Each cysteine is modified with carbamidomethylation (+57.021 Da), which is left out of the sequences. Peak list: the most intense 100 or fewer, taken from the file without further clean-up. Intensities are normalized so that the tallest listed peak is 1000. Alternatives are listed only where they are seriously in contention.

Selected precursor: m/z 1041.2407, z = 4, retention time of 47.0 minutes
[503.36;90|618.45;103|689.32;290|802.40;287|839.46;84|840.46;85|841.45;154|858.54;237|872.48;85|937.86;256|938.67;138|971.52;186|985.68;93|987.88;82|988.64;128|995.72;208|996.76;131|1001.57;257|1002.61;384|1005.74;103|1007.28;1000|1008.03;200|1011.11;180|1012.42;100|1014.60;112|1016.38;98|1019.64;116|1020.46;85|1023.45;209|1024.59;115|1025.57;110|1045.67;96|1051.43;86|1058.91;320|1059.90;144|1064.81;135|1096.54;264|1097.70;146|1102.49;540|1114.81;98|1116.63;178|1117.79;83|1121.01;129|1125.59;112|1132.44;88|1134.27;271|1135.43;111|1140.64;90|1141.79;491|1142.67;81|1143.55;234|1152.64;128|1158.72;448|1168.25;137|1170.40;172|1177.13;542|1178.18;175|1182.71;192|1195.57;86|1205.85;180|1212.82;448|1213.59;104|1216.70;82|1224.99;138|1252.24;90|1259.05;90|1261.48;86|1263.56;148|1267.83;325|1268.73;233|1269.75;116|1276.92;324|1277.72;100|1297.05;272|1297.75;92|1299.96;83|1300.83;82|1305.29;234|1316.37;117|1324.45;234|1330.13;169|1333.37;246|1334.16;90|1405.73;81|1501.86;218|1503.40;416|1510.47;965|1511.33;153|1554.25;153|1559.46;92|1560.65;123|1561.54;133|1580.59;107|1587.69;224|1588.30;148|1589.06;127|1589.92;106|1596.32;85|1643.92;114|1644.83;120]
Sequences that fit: none found
Measured neutral mass: 4160.934 Da

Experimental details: Material from Homo sapiens was analysed. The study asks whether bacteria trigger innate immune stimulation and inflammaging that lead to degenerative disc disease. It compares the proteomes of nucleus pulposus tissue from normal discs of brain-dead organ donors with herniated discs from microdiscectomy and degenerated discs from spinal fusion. Sample conditions: clinical group: degenerated disc. The sample was digested using trypsin. Measured on LTQ Orbitrap Velos (CID). Fragment tolerance: 0.5 m/z.